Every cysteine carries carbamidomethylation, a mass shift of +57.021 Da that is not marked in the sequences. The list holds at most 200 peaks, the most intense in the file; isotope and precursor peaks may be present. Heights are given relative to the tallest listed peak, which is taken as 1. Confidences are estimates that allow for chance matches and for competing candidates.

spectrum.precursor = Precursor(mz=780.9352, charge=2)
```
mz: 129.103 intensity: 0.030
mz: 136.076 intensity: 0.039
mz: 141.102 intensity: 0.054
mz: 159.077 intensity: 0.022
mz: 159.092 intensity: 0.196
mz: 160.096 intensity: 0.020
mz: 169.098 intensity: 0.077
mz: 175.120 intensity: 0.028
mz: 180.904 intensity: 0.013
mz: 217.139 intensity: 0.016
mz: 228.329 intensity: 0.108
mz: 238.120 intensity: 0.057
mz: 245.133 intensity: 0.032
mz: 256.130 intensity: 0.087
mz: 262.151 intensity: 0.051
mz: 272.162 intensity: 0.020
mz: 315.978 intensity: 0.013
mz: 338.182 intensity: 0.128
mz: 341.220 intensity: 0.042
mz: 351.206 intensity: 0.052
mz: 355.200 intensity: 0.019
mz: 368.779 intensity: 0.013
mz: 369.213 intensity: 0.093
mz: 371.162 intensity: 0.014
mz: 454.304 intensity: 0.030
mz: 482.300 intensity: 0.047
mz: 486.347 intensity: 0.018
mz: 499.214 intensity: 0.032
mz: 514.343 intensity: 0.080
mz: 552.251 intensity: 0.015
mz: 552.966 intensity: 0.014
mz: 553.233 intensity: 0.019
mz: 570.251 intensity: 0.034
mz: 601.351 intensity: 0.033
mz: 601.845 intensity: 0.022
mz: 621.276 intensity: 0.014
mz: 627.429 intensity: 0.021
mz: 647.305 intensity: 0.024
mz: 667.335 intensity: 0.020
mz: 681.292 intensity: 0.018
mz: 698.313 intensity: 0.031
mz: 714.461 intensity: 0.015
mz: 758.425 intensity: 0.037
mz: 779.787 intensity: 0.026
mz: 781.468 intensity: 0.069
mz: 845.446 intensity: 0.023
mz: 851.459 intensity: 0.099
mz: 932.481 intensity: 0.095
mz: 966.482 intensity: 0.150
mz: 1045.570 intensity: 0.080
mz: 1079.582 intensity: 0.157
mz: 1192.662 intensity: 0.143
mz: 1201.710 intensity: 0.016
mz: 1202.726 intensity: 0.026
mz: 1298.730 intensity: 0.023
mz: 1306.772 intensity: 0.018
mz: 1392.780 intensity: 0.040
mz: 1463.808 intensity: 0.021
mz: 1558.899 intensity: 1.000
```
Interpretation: PASLLIDALTLDYR, 0.99
Modified residues: none
Molecular formula: C71H117N17O22
Error: -0.0 ppm
Species: Kingella kingae
Neutral mass: 1559.856 Da
Order taken from the database: A8-L9, T10-D12
Peak annotations:
136.08 → Y immonium
141.10 → a2
169.10 → b2
175.12 → y1
238.12 → b3-H2O
256.13 → b3
272.16 → int. ASL
338.18 → y2
341.22 → a4
351.21 → b4-H2O
369.21 → b4
454.30 → a5
482.30 → b5
667.34 → y5
851.46 → y7
966.48 → y8
1079.58 → y9
1192.66 → y10
1392.78 → y12
1463.81 → y13

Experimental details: organism=Kingella kingae PYKK081. Experimental condition: strain: KK03; genotype: wild type; material: purified type IV pili; medium: chocolate agar. The digest was prepared with trypsin. The measurements were made on Orbitrap Exploris 480.